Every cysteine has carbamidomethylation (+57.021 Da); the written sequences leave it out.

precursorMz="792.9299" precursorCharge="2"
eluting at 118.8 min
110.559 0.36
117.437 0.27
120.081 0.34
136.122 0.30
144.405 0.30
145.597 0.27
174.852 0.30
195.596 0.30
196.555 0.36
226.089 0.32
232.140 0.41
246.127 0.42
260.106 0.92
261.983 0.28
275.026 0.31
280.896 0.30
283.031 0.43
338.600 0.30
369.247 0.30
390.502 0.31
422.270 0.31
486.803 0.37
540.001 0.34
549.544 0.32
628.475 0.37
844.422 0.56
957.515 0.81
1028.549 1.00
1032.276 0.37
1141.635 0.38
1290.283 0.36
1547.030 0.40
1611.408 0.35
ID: VCIALAINQAIADGR (0.90)
Mods: only the fixed ones | Molecular formula: C67H117N21O21S | Mass error: -0.1 ppm | Share of listed intensity explained: 34% | Bonds covered: 6 of 14 | Source protein: Urocanate hydratase (UROC1, A0A671W113) | Residues: 557-571 | Organism: Sparus aurata | Measured neutral mass: 1583.845 Da
Fragment annotation:
mz,ion
232.14,y2
260.11,b2
369.25,internal-IALA
844.42,y8
957.52,y9
1028.55,y10
1141.64,y11

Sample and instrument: The sample comes from Sparus aurata. Recorded for this sample: material: liver; trial: net handling; time: 45 days. The proteins had been digested by trypsin. Acquisition was done on Q Exactive.